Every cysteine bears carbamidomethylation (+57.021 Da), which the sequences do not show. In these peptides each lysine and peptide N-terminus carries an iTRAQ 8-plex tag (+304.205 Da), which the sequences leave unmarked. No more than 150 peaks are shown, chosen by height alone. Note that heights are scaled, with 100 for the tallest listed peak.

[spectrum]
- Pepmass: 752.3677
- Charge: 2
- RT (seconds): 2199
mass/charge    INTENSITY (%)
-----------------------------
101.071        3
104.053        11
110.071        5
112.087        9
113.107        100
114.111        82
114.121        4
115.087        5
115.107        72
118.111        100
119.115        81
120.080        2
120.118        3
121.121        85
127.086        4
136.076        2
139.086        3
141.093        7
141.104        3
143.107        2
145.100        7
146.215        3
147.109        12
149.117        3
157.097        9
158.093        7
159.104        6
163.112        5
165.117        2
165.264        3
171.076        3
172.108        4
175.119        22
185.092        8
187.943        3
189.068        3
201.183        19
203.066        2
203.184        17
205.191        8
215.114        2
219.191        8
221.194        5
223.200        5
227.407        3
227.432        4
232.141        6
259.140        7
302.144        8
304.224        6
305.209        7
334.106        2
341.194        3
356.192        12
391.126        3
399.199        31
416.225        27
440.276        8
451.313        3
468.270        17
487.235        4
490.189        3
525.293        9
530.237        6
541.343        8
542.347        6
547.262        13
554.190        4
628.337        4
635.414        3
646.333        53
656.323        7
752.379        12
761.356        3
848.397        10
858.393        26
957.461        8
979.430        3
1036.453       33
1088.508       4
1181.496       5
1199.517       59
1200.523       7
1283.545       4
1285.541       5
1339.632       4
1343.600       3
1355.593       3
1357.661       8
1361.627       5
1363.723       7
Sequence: YGMSDVMPSGR
Probability correct: 0.99
Molecular formula: C56[13C]7H102N17[15N]O20S2
Calculated monoisotopic mass: 1502.7164 Da
Backbone bonds with an ion: 9 of 10
Assigned peaks:
104.053,immonium M
112.087,immonium R-NH3
113.107,tag reporter
114.111,tag reporter
114.121,tag reporter
115.107,tag reporter
118.111,tag reporter
119.115,tag reporter
120.118,tag reporter
121.121,tag reporter
136.076,immonium Y
157.097,int PS-CO
158.093,y1-NH3
175.119,y1
185.092,int PS
189.068,int GM
203.066,int SD
215.114,y2-NH3
232.141,y2
302.144,y3-NH3
334.106,int MSD
391.126,int GMSD
399.199,y4-NH3
416.225,y4
440.276,a1
468.270,b1
525.293,b2
530.237,y5-NH3
547.262,y5
628.337,a3
646.333,y6
656.323,b3
761.356,y7
848.397,y8
858.393,b5
957.461,b6
979.430,y9
1036.453,y10
1088.508,b7

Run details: Sample organism: Capra hircus. Sample conditions: strain: Anhui white goat; material: ovary; itraq mix: prepubertal and pubertal ovaries. The digesting enzyme was trypsin. Instrument: Q Exactive HF.